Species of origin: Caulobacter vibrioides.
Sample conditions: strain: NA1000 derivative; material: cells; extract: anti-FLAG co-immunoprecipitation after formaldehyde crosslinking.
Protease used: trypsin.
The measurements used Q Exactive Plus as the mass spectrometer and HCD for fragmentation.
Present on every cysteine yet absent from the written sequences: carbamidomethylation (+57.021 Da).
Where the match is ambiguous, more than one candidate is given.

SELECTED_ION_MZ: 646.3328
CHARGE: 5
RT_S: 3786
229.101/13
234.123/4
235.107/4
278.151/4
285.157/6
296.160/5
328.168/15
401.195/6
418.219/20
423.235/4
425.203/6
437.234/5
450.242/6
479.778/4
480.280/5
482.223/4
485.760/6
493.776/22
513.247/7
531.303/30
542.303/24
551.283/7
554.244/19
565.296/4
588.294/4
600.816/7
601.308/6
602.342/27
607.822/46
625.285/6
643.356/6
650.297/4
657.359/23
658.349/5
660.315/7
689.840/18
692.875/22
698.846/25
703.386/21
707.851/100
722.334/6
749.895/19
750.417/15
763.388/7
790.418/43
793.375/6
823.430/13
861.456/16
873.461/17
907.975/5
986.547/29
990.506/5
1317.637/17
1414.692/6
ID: no confident match